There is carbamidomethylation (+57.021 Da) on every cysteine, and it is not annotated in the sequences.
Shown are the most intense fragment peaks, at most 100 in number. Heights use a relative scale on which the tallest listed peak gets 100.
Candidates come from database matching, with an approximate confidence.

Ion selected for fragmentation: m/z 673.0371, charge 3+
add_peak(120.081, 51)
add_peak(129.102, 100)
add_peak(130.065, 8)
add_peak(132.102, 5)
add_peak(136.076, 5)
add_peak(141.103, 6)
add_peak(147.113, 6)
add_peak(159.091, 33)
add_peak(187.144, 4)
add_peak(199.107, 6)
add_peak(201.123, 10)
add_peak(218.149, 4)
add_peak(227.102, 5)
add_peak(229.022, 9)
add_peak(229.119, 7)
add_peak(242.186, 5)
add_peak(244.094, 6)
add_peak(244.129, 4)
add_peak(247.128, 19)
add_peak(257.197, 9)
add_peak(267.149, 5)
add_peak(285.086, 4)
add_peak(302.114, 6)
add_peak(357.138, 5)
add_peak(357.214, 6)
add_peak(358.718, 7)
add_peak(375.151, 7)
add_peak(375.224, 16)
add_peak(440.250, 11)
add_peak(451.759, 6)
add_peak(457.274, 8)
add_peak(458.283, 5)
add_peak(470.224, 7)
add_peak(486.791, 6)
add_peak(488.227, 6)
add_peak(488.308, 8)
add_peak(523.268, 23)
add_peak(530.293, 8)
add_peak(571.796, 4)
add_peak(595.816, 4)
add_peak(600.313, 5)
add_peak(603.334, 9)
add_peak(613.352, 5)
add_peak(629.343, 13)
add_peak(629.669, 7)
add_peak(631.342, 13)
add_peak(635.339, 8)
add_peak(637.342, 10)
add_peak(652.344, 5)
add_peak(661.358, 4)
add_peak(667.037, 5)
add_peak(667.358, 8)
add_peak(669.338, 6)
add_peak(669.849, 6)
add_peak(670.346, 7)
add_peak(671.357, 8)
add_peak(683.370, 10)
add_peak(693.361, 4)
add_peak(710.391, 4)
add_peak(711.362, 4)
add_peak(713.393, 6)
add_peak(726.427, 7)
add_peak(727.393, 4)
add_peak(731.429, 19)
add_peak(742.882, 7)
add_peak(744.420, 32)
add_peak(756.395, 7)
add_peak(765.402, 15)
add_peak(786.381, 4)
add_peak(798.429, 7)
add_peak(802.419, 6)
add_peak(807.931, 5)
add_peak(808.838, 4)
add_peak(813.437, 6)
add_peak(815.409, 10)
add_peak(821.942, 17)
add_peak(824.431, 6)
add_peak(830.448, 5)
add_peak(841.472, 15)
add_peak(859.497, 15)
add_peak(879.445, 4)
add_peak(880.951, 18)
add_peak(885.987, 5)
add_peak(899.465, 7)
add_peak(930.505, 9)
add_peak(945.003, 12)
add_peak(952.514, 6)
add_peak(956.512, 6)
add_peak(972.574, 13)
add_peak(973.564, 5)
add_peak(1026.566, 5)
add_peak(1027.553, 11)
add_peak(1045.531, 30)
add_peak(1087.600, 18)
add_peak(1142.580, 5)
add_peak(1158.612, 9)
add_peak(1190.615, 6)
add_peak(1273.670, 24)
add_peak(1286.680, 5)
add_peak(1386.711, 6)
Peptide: KKSADTLWDIQKDLKDL
Posterior probability: 0.90
Calculated mass: 2016.0892 Da
Error: +0.2 ppm
Precursor neutral mass: 2016.089 Da
Peak identities: 129.102 b2 2+, 159.091 imm(W), 744.420 b7, 1045.531 b9, 1273.670 y10, 523.268 b9 2+, 731.429 y6, 247.128 y2, 880.951 y15 2+, 1087.600 y9, 821.942 b14 2+, 375.224 y3, 841.472 y7-H2O, 765.402 b13 2+, 631.342 b6, 972.574 y8, 945.003 y16 2+, 637.342 y10 2+, 257.197 b2, 930.505 b8, 1158.612 b10, 603.334 y5, 667.358 p-NH3 3+, 530.293 b5, 488.308 y4, 229.119 y2-H2O, 375.151 internal-SADT, 756.395 b13-H2O 2+, 357.214 y3-H2O, 813.437 b14-NH3 2+, 302.114 internal-WD, 486.791 y8 2+, 242.186 internal-LK, 667.037 p-H2O 3+, 885.987 b15 2+, 132.102 y1, 1286.680 b11, 244.129 internal-KD, 727.393 b7-NH3

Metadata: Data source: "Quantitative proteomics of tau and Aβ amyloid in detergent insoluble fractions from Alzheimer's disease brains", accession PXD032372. The analysed material came from Homo sapiens. Sample conditions: material: frontal cortex; clinical group: Alzheimer's disease. Proteins were cut into peptides with Lys-N. Mass spectrometer Orbitrap Eclipse, fragmentation HCD.